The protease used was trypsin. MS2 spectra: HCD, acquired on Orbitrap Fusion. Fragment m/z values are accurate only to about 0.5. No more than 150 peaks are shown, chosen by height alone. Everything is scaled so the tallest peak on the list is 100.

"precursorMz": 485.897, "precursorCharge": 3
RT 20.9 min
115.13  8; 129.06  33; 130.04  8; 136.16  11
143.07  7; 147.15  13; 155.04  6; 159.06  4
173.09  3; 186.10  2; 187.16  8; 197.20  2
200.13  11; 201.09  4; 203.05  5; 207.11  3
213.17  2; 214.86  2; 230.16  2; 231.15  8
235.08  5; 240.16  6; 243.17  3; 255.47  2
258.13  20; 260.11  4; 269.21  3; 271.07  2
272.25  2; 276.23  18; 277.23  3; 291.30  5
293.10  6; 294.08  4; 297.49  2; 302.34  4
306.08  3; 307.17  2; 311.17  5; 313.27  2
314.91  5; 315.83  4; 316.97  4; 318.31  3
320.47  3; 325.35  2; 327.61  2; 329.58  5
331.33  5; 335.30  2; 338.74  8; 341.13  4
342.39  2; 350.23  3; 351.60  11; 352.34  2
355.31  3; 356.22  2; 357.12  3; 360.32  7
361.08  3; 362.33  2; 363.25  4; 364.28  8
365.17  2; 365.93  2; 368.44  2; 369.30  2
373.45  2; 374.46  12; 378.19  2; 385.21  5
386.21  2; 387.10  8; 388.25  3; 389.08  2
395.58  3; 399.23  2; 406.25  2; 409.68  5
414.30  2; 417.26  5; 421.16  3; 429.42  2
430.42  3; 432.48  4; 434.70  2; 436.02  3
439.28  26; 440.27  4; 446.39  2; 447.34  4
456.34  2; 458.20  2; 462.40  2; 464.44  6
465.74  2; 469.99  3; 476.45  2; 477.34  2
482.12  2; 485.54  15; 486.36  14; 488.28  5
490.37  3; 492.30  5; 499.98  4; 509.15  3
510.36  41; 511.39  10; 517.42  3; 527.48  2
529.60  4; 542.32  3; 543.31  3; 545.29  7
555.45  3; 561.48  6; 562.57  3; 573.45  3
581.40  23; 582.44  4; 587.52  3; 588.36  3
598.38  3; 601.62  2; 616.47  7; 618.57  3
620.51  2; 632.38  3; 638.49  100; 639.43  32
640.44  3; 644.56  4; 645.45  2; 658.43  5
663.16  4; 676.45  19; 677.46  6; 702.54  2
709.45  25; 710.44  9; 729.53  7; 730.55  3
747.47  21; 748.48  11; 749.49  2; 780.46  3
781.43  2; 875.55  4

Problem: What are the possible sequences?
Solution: MKTEADAAGAAYEK (99%)

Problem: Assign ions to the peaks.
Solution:
* 129.06 = y1-H2O
* 136.16 = Imm-Y
* 147.15 = y1
* 276.23 = y2
* 338.74 = b6++
* 374.46 = b7++
* 439.28 = y3
* 440.27 = y3 isotope
* 490.37 = b4
* 510.36 = y4
* 511.39 = y4 isotope
* 581.40 = y5
* 582.44 = y5 isotope
* 638.49 = y6
* 639.43 = y6 isotope
* 676.45 = b6
* 677.46 = b6 isotope
* 709.45 = y7
* 710.44 = y7 isotope
* 747.47 = b7
* 748.48 = b7 isotope
* 780.46 = y8
* 875.55 = b9

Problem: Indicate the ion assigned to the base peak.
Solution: The signal at m/z 638.49 is annotated y6: the last 6 residues (GAAYEK), charge 1+.